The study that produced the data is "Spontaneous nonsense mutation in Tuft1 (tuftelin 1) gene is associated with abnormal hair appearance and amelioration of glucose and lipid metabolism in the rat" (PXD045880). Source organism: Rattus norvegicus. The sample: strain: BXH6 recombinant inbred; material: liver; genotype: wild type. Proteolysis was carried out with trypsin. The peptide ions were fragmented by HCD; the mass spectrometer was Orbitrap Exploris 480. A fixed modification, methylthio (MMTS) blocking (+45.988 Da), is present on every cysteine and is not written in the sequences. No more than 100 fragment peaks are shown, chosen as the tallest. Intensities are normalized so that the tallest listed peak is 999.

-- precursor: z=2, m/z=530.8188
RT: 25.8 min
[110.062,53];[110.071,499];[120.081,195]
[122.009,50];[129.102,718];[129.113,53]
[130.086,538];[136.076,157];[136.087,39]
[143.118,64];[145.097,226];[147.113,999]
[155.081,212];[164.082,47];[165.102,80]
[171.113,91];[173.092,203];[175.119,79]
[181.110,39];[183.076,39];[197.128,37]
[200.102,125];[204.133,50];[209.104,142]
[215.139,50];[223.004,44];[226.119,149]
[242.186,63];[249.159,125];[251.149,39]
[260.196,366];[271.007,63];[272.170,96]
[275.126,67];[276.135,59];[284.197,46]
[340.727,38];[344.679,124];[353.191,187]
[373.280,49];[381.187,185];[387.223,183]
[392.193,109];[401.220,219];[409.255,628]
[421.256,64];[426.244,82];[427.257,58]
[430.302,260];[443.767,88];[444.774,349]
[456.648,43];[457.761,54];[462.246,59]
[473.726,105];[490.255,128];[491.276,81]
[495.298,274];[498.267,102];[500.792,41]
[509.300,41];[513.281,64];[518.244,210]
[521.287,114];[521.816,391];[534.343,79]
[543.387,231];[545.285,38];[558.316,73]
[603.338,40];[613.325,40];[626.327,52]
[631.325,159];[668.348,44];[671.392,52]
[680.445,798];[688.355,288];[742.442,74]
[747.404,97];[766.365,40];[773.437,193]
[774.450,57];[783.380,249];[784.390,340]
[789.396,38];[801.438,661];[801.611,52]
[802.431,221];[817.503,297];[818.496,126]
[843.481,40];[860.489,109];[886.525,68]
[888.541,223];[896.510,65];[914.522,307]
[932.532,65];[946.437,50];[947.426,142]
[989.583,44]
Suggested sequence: ATAHHLGLLK (prob. 99%)
Modified residues: none
Theoretical neutral mass: 1059.6189 Da
Error: +3.9 ppm
Explained intensity: 70%
Cleavages seen: 9 of 9
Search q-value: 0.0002
Precursor neutral mass: 1059.623 Da
Order not shown by the fragments: none
Peak annotations: y1+ 147.11 | y2+ 260.20 | y3+ 373.28 | y4+ 430.30 | y5+ 543.39 | y6+ 680.45 | y6++ 340.73 | y7+ 817.50 | y7++ 409.26 | y8+ 888.54 | y8++ 444.77 | y9+ 989.58 | y9++ 495.30 | b2+ 173.09 | b4+ 381.19 | b5+ 518.24 | b6+ 631.33 | b7+ 688.36 | b7++ 344.68 | b8+ 801.44 | b8++ 401.22 | b9+ 914.52 | b9++ 457.76 | y1-H2O+ 129.10 | y1-NH3+ 130.09 | y2-H2O+ 242.19 | b2-H2O+ 155.08 | b3-H2O+ 226.12 | b6-H2O+ 613.33 | b9-H2O+ 896.51 | a2+ 145.10 | a4+ 353.19 | a5+ 490.26 | a6+ 603.34 | a8+ 773.44 | a9+ 886.53 | precursor-H2O++ 521.82 | internal LG-CO 143.12 | internal LG 171.11 | internal AH-CO 181.11 | internal AH 209.10 | internal HL 251.15 | internal HH 275.13 | internal LGL 284.20 | internal HLGL 421.26 | immonium H 110.07